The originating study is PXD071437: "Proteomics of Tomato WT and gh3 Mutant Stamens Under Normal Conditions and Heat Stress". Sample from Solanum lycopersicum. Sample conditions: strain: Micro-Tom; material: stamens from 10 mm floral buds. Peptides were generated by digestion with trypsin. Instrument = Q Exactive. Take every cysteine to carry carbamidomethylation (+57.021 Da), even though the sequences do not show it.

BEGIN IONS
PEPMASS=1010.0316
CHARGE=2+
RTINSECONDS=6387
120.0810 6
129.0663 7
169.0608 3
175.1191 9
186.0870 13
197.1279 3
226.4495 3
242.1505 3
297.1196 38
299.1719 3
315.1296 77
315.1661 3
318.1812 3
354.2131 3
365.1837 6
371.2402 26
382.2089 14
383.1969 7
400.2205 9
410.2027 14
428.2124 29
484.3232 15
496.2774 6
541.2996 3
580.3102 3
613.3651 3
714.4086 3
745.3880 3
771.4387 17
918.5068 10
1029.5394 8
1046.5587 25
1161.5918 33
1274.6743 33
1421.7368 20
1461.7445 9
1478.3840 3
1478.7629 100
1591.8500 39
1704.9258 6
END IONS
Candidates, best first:
1. EGQIIGFLDQFGTELPVR, almost certain, 99%
Modifications: none
Calculated mass: 2018.0473 Da
Bonds covered: 14 of 17
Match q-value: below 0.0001
Protein: Lipoyl-binding domain-containing protein (LOC101263617, A0A3Q7GST8)
Protein positions: 238-255
Organism: Solanum lycopersicum
Precursor neutral mass: 2018.049 Da
Labelled peaks:
- 120.0810: imm(F)
- 169.0608: b2-H2O
- 175.1191: y1
- 186.0870: int. GQ
- 197.1279: int. PV
- 242.1505: int. QI
- 297.1196: b3-H2O
- 299.1719: int. GQI
- 315.1296: b3
- 318.1812: int. IGF
- 354.2131: y3-NH3
- 371.2402: y3
- 400.2205: a4
- 410.2027: b4-H2O
- 428.2124: b4
- 484.3232: y4
- 541.2996: b5
- 580.3102: b6-H2O
- 613.3651: y5
- 714.4086: y6
- 745.3880: b7
- 771.4387: y7
- 918.5068: y8
- 1029.5394: y9-NH3
- 1046.5587: y9
- 1161.5918: y10
- 1274.6743: y11
- 1421.7368: y12
- 1461.7445: y13-NH3
- 1478.7629: y13
- 1591.8500: y14
- 1704.9258: y15